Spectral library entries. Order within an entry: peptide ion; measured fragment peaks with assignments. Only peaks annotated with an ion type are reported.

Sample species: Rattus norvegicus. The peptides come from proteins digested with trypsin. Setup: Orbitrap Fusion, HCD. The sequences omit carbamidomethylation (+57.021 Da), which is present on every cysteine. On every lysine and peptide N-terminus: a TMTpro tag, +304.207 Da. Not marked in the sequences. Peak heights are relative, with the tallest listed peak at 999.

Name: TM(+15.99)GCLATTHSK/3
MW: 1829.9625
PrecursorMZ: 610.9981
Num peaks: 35
211.119 39 int. TH-CO
225.098 60 int. HS
239.114 98 int. TH
305.215 130 tag ion
329.204 173 y3-H2O++
338.209 363 y3++
378.267 60 a1+
379.728 38 y4-H2O++
388.733 65 y4++
406.262 157 b1+
439.257 49 y5++
451.320 447 y1+
474.776 40 y6++
489.299 41 b2-CH4SO+
520.341 39 y2-H2O+
538.352 999 y2+
546.321 64 b3-CH4SO+
553.298 85 b2+
589.662 164 parent-CH4SO+++
589.997 233 parent-CH4SO+++ isotope
657.400 38 y3-H2O+
675.411 362 y3+
706.352 196 b4-CH4SO+
742.355 39 a4+
758.449 24 y4-H2O+
770.350 199 b4+
776.459 141 y4+
819.436 102 b5-CH4SO+
877.506 117 y5+
883.434 88 b5+
890.473 109 b6-CH4SO+
948.542 78 y6+
954.472 58 b6+
991.521 51 b7-CH4SO+
1092.566 27 b8-CH4SO+
Est. probability: 0.90

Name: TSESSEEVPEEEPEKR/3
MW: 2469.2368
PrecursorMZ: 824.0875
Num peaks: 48
175.119 185 y1+
199.108 57 int. PE-CO
217.082 50 int. SE
227.103 80 int. PE
241.082 47 int. EE-H2O
259.093 88 int. EE
304.114 36 int. SES
304.214 171 y2++
346.125 38 int. SEE
356.146 84 int. PEE
378.268 43 a1+
406.262 195 b1+
408.749 38 y4-NH3++
417.262 429 y4++
433.157 52 int. ESSE
481.783 161 y5++
485.188 90 int. PEEE
493.294 96 b2+
546.305 118 y6++
594.342 48 a3+
607.421 146 y2+
622.337 238 b3+
659.352 467 y8++
681.375 41 a4+
691.360 53 b4-H2O+
708.887 192 y9++
709.369 109 b4+
773.409 54 y10++
778.390 120 b5-H2O+
796.401 151 b5+
816.490 58 y4-NH3+
818.416 101 parent-NH3+++
833.516 320 y4+
897.448 40 a6+
924.962 35 y13++
925.444 289 b6+
962.559 119 y5+
1026.492 71 a7+
1054.485 622 b7+
1091.599 53 y6+
1125.557 72 a8+
1140.049 58 b15-NH3++
1153.553 407 b8+
1220.648 50 y7+
1300.673 65 y8-NH3+
1317.695 999 y8+
1416.766 101 y9+
1545.808 39 y10+
Est. probability: 0.99

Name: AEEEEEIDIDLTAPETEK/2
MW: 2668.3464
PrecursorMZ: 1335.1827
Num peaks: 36
227.103 72 int. PE
229.118 38 int. ID
259.093 44 int. EE
305.215 284 tag ion
348.257 81 a1+
358.161 37 int. EID
376.252 352 b1+
451.320 587 y1+
477.299 45 a2+
505.294 255 b2+
562.351 41 y2-H2O+
580.363 238 y2+
606.341 43 a3+
634.337 248 b3+
681.410 265 y3+
735.386 85 a4+
763.380 252 b4+
864.427 55 a5+
889.497 78 y5-H2O+
892.422 303 b5+
907.505 999 y5+
960.527 33 y6-H2O+
978.544 258 y6+
993.470 72 a6+
1021.465 554 b6+
1079.590 96 y7+
1106.553 60 a7+
1134.548 196 b7+
1192.673 111 y8+
1249.574 383 b8+
1307.699 77 y9+
1362.661 79 b9+
1477.684 141 b10+
1590.763 37 b11+
1591.773 50 b11+ isotope
1691.823 39 b12+
Est. probability: 0.99

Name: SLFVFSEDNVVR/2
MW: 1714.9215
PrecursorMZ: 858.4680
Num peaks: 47
120.081 82 imm F
158.092 55 y1-NH3+
175.119 449 y1+
186.124 41 int. NV-CO
214.119 30 int. NV
217.082 29 int. SE
230.077 29 int. DN
235.108 19 int. FS
247.144 21 int. FV
257.161 103 y2-NH3+
261.160 28 int. LF
274.187 68 y2+
305.215 121 tag ion
329.146 28 int. DNV
332.109 43 int. SED
356.230 18 y3-NH3+
359.120 25 int. EDN
364.252 73 a1+
373.256 42 y3+
392.247 342 b1+
446.152 22 int. SEDN
470.272 114 y4-NH3+
477.336 71 a2+
479.177 44 int. FSED
487.299 999 y4+
487.319 36 b2-H2O+
505.331 196 b2+
585.299 29 y5-NH3+
602.326 170 y5+
624.404 94 a3+
652.399 330 b3+
723.473 49 a4+
731.368 38 y6+
751.468 324 b4+
818.401 88 y7+
849.462 37 parent-H2O++
870.542 18 a5+
898.536 120 b5+
965.468 163 y8+
985.568 48 b6+
1064.538 111 y9+
1114.610 33 b7+
1211.606 138 y10+
1229.639 79 b8+
1324.691 103 y11+
1343.681 51 b9+
1442.754 22 b10+
Est. probability: 0.99

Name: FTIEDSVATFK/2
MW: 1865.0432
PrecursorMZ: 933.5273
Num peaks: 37
120.081 95 imm F
215.140 34 int. TI
243.134 35 int. IE
305.214 572 tag ion
424.288 363 a1+
451.320 999 y1+
452.283 820 b1+
525.336 82 a2+
535.320 91 b2-H2O+
553.331 471 b2+
598.388 362 y2+
638.419 109 a3+
648.405 86 b3-H2O+
666.414 257 b3+
699.436 379 y3+
767.462 41 a4+
770.473 480 y4+
795.457 297 b4+
851.534 37 y5-H2O+
869.541 118 y5+
910.484 609 b5+
924.524 67 parent-H2O++
956.574 275 y6+
969.517 37 a6+
979.505 133 b6-H2O+
997.515 446 b6+
1068.589 47 a7+
1071.601 153 y7+
1078.572 184 b7-H2O+
1096.585 202 b7+
1167.620 280 b8+
1200.644 111 y8+
1250.661 84 b9-H2O+
1268.671 144 b9+
1313.723 36 y9+
1397.728 45 b10-H2O+
1414.779 54 y10+
Est. probability: 0.99